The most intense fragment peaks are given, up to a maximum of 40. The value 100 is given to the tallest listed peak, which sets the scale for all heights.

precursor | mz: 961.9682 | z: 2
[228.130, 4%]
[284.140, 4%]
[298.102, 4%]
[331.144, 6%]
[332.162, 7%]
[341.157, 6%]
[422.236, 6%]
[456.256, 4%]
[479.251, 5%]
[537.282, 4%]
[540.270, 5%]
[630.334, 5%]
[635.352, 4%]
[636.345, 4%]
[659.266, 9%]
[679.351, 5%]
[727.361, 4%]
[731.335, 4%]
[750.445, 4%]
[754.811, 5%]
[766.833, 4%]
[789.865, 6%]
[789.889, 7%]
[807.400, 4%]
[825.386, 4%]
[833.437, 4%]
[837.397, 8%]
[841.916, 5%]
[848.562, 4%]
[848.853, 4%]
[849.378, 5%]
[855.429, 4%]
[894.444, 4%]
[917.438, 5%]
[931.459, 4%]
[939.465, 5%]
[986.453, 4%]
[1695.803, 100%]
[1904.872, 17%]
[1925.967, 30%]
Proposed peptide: NLPWGNEQLSLMETYK, 60% / something unlisted, 40%
Neutral mass: 1921.922 Da
Identified fragments:
228.130: b2
332.162: SLM internal
540.270: y4
1695.803: y14

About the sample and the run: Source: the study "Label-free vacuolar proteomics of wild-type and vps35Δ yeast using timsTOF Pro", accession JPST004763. The origin of the sample is Saccharomyces cerevisiae. The protease here was trypsin. Spectrometer: timsTOF Pro.